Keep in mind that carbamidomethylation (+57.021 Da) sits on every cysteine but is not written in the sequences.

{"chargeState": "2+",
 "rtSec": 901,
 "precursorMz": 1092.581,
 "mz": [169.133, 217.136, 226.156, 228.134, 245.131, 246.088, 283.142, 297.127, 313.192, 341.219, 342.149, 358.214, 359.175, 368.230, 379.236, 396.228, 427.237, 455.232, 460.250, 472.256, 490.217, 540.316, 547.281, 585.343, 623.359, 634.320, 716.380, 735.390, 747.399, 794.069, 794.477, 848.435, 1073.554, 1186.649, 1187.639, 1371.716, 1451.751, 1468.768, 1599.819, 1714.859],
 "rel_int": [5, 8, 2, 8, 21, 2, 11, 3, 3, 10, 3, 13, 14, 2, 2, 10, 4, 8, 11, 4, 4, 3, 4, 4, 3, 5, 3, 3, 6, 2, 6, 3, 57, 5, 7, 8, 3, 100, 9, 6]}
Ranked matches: {"LMLLNMPGQLPQTLSSPSTR": "95%"}
Mods: none | Chemical formula: C94H162N26O29S2 | Calculated mass: 2183.1442 Da | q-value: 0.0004 | Measured neutral mass: 2183.147 Da | Residues whose order the peaks leave open: L1-M2, L4-N5, G8-L10, P11-T13, L14-S15, P17-R20
Ions assigned: a2 = 217.136 | int(LN) = 228.134 | b2 = 245.131 | int(NM) = 246.088 | int(LLN) = 341.219 | b3 = 358.214 | int(LNM) = 359.175 | y4 = 460.250 | int(MLLN) = 472.256 | y5 = 547.281 | b5 = 585.343 | b6 = 716.380 | y7 = 747.399 | y10 = 1073.554 | y13 = 1371.716 | y14-NH3 = 1451.751 | y14 = 1468.768 | y15 = 1599.819

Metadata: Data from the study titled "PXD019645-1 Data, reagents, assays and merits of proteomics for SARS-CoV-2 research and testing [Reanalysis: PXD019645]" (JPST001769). Digestion enzyme: trypsin. The instrument in this experiment was Orbitrap Fusion Lumos.